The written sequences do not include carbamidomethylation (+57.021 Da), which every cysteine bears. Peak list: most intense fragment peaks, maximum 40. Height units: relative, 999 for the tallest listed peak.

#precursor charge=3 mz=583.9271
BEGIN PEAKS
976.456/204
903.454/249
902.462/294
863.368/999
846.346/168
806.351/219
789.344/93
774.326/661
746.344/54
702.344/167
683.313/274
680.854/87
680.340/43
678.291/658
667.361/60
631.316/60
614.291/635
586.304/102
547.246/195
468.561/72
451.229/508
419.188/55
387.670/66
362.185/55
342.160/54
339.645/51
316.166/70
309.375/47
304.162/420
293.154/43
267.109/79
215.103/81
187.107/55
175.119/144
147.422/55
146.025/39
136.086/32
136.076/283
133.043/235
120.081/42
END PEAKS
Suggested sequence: HELAYCLGQMQDER 99%
Calculated monoisotopic mass: 1748.7610 Da
Precursor error: -0.9 ppm
Share of listed intensity explained: 73%
Bond coverage: 11 of 13
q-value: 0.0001
Organism: Trichoplusia ni
Residues whose order the peaks leave open: H1-E2, L3-A4
Interpreted peaks:
BEGIN PEAKS
976.456/204 [y8]
903.454/249 [none]
902.462/294 [none]
863.368/999 [y7]
846.346/168 [y7-NH3]
806.351/219 [y6]
789.344/93 [none]
774.326/661 [b6]
746.344/54 [none]
702.344/167 [none]
683.313/274 [none]
680.854/87 [none]
680.340/43 [none]
678.291/658 [y5]
667.361/60 [none]
631.316/60 [none]
614.291/635 [b5]
586.304/102 [none]
547.246/195 [y4]
468.561/72 [none]
451.229/508 [b4]
419.188/55 [y3]
387.670/66 [b6^2]
362.185/55 [b3-H2O]
342.160/54 [none]
339.645/51 [y5^2]
316.166/70 [none]
309.375/47 [none]
304.162/420 [y2]
293.154/43 [none]
267.109/79 [b2]
215.103/81 [none]
187.107/55 [none]
175.119/144 [y1]
147.422/55 [none]
146.025/39 [none]
136.086/32 [none]
136.076/283 [immonium Y]
133.043/235 [immonium C(cam)]
120.081/42 [none]
END PEAKS

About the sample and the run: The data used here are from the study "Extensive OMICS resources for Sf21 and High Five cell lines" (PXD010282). The study's record names Spodoptera frugiperda and Trichoplusia ni. Recorded for this sample: strain: High Five; material: cells; extract: tryptic peptides, high pH reversed-phase prefractionated; method: MaxQuant Andromeda peak list, HCD FTMS. Proteolysis: trypsin. Fragment peaks have been charge-reduced to 1+ wherever their charge could be determined.